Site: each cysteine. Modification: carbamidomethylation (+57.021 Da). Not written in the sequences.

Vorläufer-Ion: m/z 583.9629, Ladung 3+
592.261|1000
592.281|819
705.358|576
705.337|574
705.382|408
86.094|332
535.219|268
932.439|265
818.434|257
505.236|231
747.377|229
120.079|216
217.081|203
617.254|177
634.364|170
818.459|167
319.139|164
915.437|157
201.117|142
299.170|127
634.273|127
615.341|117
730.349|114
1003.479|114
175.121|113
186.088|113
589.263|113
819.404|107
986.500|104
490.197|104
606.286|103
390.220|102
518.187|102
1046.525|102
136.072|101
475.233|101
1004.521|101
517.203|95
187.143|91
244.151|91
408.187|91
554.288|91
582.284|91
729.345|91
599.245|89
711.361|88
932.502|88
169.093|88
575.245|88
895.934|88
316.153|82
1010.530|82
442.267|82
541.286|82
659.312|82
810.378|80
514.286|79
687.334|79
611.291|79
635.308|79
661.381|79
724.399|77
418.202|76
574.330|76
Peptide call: DTGNFVIGQILSDQSR
Probability: 99%
PTMs: none
Monoisotopic mass: 1748.8693 Da
Backbone bonds with an ion: 9 of 15
Species: Homo sapiens
Precursor neutral mass: 1748.867 Da
Peak identities: 86.094 [immonium L/I]; 120.079 [immonium F]; 175.121 [y1]; 186.088 [internal GQ]; 217.081 [b2]; 299.170 [internal IGQ]; 319.139 [internal GNF]; 442.267 [internal QILS]; 505.236 [y4]; 517.203 [b5-H2O]; 518.187 [b5-NH3]; 535.219 [b5]; 575.245 [y5-NH3]; 592.261 [y5]; 606.286 [a6]; 617.254 [b6-NH3]; 634.273 [b6]; 687.334 [y6-H2O]; 705.358 [y6]; 729.345 [b7-H2O]; 730.349 [b7-NH3]; 747.377 [b7]; 818.434 [y7]; 915.437 [b9-NH3]; 932.439 [b9]; 986.500 [y9-NH3]

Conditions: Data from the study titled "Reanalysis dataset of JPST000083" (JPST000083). In terms of species, the sample is from Homo sapiens. Sample details: strain: 414C2 induced pluripotent stem cell line; material: cells. Digest: trypsin. Tandem mass spectra were obtained on TripleTOF 5600.